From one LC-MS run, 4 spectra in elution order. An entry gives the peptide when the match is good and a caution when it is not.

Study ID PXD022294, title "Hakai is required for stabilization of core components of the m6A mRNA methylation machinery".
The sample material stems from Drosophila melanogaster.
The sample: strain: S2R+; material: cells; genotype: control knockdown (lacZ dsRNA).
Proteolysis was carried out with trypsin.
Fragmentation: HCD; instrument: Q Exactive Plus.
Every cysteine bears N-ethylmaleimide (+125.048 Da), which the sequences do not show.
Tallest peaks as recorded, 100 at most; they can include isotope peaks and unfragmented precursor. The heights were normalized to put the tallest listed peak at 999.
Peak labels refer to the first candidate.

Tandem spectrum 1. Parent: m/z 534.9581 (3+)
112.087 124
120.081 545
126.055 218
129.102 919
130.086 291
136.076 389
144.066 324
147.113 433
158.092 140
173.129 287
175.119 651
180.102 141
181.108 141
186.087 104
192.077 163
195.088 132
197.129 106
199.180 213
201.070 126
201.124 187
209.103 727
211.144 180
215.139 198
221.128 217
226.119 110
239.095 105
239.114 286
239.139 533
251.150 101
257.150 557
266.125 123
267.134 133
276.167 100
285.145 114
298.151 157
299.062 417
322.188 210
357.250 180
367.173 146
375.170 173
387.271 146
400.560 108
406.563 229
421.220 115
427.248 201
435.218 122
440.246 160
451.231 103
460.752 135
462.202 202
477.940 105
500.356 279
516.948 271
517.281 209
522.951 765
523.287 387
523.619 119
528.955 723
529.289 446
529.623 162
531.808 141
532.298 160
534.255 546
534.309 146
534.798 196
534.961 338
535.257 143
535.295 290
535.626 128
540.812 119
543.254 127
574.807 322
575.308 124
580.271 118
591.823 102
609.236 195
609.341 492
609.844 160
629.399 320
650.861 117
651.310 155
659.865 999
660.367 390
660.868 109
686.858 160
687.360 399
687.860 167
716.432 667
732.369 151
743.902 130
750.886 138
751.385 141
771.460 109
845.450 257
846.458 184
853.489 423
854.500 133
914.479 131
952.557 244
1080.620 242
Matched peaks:
* 659.865 = y11^2+
* 528.955 = p-H2O^3+
* 716.432 = y6
* 175.119 = y1
* 257.150 = a2
* 609.341 = y10^2+
* 529.289 = p-H2O^3+ isotope
* 853.489 = y7
* 660.367 = y11^2+ isotope
* 534.961 = p^3+
* 144.066 = a1
* 629.399 = y5
* 535.295 = p^3+ isotope
* 500.356 = y4
* 952.557 = y8
* 1080.620 = y9
* 406.563 = y10^3+
* 427.248 = y7^2+
* 529.623 = p-H2O^3+ 2nd isotope
* 440.246 = y11^3+
* 532.298 = y9-NH3^2+
* 609.844 = y10^2+ isotope
* 651.310 = b5
* 732.369 = b6-H2O
* 387.271 = y3
* 367.173 = THQ internal
* 531.808 = y9-H2O^2+
* 158.092 = y1-NH3
* 854.500 = y7 isotope
* 267.134 = b2-H2O
* 535.626 = p^3+ 2nd isotope
* 543.254 = b9-H2O^2+
* 112.087 = imm(R-NH3)
* 435.218 = b7-H2O^2+
* 540.812 = y9^2+
* 650.861 = y11-H2O^2+
* 285.145 = b2
* 660.868 = y11^2+ 2nd isotope
* 477.940 = y12^3+
Top hit: (ac)-ELTHQVHSEILVR, probability 55% / none of these, probability 45%

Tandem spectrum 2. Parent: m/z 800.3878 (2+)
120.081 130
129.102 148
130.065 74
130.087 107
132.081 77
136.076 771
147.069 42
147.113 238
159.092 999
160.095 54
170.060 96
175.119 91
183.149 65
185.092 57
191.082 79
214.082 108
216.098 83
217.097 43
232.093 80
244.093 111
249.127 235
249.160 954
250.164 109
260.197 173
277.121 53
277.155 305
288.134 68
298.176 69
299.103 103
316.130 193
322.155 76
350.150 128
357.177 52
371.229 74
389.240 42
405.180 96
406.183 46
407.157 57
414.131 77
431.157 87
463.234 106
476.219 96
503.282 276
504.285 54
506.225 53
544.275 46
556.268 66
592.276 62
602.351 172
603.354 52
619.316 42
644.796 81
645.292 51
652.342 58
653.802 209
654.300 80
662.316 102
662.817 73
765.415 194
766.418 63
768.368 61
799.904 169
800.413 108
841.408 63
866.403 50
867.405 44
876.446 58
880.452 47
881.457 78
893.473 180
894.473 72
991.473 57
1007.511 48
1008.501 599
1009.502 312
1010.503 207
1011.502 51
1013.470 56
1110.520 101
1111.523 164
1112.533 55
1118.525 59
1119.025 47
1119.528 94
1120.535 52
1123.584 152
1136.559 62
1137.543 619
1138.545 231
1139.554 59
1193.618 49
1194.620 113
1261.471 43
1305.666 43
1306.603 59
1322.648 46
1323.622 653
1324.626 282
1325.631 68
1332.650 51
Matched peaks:
* 159.092 = imm(W)
* 249.160 = a2
* 136.076 = imm(Y)
* 1323.622 = y10
* 1137.543 = y9
* 1008.501 = y8
* 1009.502 = y8 isotope
* 277.155 = b2
* 1324.626 = y10 isotope
* 503.282 = y4
* 147.113 = y1
* 1138.545 = y9 isotope
* 653.802 = y10-NH3^2+
* 1010.503 = y8 2nd isotope
* 765.415 = y6
* 316.130 = WE internal
* 893.473 = y7
* 260.197 = y2
* 602.351 = y5
* 129.102 = y1-H2O
* 350.150 = YW internal
* 244.093 = DQ internal
* 250.164 = a2 isotope
* 130.087 = y1-NH3
* 463.234 = b3
* 662.316 = y10^2+
* 1119.528 = y9-H2O
* 431.157 = WED internal
* 216.098 = DQ-CO internal
* 654.300 = y10-NH3^2+ isotope
* 322.155 = YW-CO internal
* 371.229 = y3-H2O
* 662.817 = y10^2+ isotope
* 894.473 = y7 isotope
* 288.134 = WE-CO internal
* 1325.631 = y10 2nd isotope
* 766.418 = y6 isotope
* 592.276 = b4
* 1139.554 = y9 2nd isotope
* 1306.603 = y10-NH3
* 876.446 = y7-NH3
* 991.473 = y8-NH3
* 407.157 = DQY internal
* 160.095 = imm(W) isotope
* 504.285 = y4 isotope
* 506.225 = DQYV internal
* 357.177 = NQ(deam)I internal
* 603.354 = y5 isotope
* 1120.535 = y9-H2O isotope
* 1011.502 = y8 3rd isotope
* 389.240 = y3
Top hit: LYWEDQYVNQ(deam)IK, probability 95%
PTMs: deamidation on Q10; Protein's organism: Drosophila melanogaster

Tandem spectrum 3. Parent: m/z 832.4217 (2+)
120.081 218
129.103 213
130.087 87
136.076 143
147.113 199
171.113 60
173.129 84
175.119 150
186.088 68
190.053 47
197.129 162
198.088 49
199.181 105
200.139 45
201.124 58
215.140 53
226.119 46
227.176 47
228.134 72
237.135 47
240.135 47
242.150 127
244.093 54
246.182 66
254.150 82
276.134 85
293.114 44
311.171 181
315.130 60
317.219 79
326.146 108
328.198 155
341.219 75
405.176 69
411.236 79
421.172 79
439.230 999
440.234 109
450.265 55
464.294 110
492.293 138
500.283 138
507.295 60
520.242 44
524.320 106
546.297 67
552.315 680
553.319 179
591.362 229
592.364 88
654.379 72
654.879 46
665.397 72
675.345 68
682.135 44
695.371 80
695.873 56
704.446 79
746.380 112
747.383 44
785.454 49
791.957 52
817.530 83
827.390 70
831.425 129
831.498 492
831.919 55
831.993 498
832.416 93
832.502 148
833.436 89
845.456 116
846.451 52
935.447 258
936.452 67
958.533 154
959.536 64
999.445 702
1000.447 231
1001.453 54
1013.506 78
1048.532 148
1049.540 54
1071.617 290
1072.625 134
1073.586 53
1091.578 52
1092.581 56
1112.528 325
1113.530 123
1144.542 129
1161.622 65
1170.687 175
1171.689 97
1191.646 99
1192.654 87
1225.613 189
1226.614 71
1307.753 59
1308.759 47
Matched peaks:
* 439.230 = b5
* 999.445 = y9
* 552.315 = b6
* 1112.528 = y10
* 935.447 = y9-CH4SO
* 1000.447 = y9 isotope
* 120.081 = imm(F)
* 129.103 = y1-H2O
* 147.113 = y1
* 1225.613 = y11
* 311.171 = b4
* 553.319 = b6 isotope
* 197.129 = b2
* 1048.532 = y10-CH4SO
* 242.150 = QL internal
* 1113.530 = y10 isotope
* 440.234 = b5 isotope
* 524.320 = a6
* 199.181 = LI-CO internal
* 130.087 = y1-NH3
* 254.150 = b3
* 411.236 = a5
* 317.219 = y3
* 665.397 = b7
* 1226.614 = y11 isotope
* 827.390 = y7
* 186.088 = GQ internal
* 936.452 = y9-CH4SO isotope
* 246.182 = y2
* 1161.622 = y11-CH4SO
* 171.113 = IG internal
* 1049.540 = y10-CH4SO isotope
* 1001.453 = y9 2nd isotope
* 227.176 = LI internal
Top hit: (+26)-IGGGQLIGDM(ox)SEFAVK, probability 90%
PTMs: an acetaldehyde adduct on the N-terminus and oxidation on M10; Protein's organism: Drosophila melanogaster

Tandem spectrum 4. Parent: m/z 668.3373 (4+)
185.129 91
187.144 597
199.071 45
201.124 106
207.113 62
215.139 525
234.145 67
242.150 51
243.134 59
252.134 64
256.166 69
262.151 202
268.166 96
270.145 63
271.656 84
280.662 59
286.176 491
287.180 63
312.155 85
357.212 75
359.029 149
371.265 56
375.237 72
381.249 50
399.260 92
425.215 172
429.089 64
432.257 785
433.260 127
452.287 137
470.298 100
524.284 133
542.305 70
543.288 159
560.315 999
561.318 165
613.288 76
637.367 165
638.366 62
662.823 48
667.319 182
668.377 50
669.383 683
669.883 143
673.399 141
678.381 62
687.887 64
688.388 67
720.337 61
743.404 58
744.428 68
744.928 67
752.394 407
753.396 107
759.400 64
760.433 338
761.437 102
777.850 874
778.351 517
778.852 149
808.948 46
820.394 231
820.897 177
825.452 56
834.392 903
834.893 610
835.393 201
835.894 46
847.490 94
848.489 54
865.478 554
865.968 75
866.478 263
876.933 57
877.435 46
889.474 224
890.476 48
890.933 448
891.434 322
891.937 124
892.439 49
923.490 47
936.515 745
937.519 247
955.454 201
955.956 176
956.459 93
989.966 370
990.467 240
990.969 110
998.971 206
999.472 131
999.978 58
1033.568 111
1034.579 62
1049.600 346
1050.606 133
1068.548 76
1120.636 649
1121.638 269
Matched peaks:
* 560.315 = y5
* 834.392 = b15^2+
* 777.850 = b14^2+
* 432.257 = y4
* 834.893 = b15^2+ isotope
* 215.139 = LE-CO internal
* 778.351 = b14^2+ isotope
* 890.933 = b16^2+
* 989.966 = b18-H2O^2+
* 760.433 = y7
* 891.434 = b16^2+ isotope
* 990.467 = b18-H2O^2+ isotope
* 889.474 = y8
* 998.971 = b18^2+
* 262.151 = y2
* 835.393 = b15^2+ 2nd isotope
* 955.454 = b17^2+
* 955.956 = b17^2+ isotope
* 561.318 = y5 isotope
* 543.288 = y5-NH3
* 778.852 = b14^2+ 2nd isotope
* 673.399 = y6
* 999.472 = b18^2+ isotope
* 433.260 = y4 isotope
* 891.937 = b16^2+ 2nd isotope
* 990.969 = b18-H2O^2+ 2nd isotope
* 201.124 = b2
* 761.437 = y7 isotope
* 956.459 = b17^2+ 2nd isotope
* 271.656 = y5-H2O^2+
* 613.288 = b11^2+
* 375.237 = y3
* 542.305 = y5-H2O
* 720.337 = b13^2+
* 280.662 = y5^2+
* 243.134 = LE internal
* 999.978 = b18^2+ 2nd isotope
* 743.404 = y7-NH3
* 242.150 = LQ internal
* 892.439 = b16^2+ 3rd isotope
* 662.823 = b12^2+
* 890.476 = y8 isotope
* 835.894 = b15^2+ 3rd isotope
Top hit: LSTEKAEAEEHVDDILESLQGLSR with an M+1 precursor, probability 99%
PTMs: none; Protein's organism: Drosophila melanogaster